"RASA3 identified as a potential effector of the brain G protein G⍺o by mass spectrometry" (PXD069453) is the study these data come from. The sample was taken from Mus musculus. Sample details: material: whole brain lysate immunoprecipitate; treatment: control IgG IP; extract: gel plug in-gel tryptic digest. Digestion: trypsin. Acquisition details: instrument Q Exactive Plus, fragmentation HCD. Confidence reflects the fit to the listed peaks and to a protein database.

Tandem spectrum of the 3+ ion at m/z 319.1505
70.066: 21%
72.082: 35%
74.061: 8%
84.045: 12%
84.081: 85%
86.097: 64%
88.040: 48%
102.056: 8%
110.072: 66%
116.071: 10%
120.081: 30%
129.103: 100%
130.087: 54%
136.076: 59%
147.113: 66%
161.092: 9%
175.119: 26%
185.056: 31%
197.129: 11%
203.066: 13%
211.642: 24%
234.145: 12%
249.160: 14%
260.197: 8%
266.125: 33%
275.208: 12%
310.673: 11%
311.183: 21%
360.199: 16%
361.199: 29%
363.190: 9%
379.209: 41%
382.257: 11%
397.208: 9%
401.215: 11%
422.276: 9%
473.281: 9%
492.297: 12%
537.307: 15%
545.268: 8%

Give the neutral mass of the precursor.
It is 954.430 Da, since (m/z − 1.00728) × 3 gives that value.

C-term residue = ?
Lysine (K)

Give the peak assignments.
147.113	y1
74.061	y1²⁺
275.208	y2
422.276	y3
211.642	y3²⁺
537.307	y4
129.103	y1-H2O
130.087	y1-NH3
310.673	y5-H2O²⁺
88.040	a1
203.066	a2
84.081	imm. K-NH3
120.081	imm. F

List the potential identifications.
DDSTDFKK, secure, 99%

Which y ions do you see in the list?
y1, y2, y3 and y4.

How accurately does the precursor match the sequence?
+0.2 ppm, based on a calculated m/z of 319.1504.